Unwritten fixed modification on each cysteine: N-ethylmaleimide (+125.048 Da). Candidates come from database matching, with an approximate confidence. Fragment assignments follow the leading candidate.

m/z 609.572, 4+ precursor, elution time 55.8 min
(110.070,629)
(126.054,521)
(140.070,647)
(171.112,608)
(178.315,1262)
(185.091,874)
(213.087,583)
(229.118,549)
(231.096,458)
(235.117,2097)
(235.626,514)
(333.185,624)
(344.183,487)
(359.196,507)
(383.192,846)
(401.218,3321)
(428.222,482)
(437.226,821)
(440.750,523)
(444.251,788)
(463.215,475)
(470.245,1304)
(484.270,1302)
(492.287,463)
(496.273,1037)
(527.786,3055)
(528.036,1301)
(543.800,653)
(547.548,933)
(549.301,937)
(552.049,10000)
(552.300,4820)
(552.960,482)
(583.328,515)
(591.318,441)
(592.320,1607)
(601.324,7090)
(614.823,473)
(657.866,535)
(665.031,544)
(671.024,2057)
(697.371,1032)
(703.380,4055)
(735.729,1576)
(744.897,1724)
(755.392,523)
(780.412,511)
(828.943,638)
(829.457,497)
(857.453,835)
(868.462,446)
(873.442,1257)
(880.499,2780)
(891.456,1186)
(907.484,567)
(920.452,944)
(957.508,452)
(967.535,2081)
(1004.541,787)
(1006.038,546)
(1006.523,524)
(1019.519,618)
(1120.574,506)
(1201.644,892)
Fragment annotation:
110.070: H immonium
171.112: int LG
185.091: int PS
213.087: b2-H2O
231.096: b2
235.117: int PH
235.626: y4++
333.185: y3
401.218: y11+++
440.750: y8++
470.245: y4
484.270: y9++
527.786: y21++++
528.036: y21++++ isotope
543.800: y10-H2O++
549.301: int PPPSLG
552.049: y22++++
552.300: y22++++ isotope
552.960: y16+++
583.328: y5
592.320: y11-H2O++
601.324: y11++
657.866: y12++
671.024: y20+++
703.380: y21+++
735.729: y22+++
744.897: y14++
780.412: y15++
828.943: y16++
857.453: y17++
880.499: y8
957.508: y19++
967.535: y9
1006.038: y20++
1201.644: y11
Proposed sequence: ETPPPSLGPASSIPHSPSILHSAR (0.99)
Modifications: none
Theoretical neutral mass: 2434.2605 Da
Share of listed intensity explained: 75%
Source protein: Actin cross-linking (FGENESH: predicted gene_14.115, A0A0K3CM22)
Position in protein: 77-100
Protein's organism: Rhodotorula toruloides
Neutral mass: 2434.259 Da
Order not fixed by the main ion series: E1-T2, S6-L7, P14-H15, P17-I19, S22-R24

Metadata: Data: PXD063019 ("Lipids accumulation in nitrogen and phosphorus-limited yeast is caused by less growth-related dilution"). The study's record names Yarrowia lipolytica and Rhodotorula toruloides. Sample conditions: strain: IFO0880; material: cells; method: label-free data-dependent acquisition, Orbitrap Fusion Lumos. Protease used: trypsin. Fragmentation was done with HCD.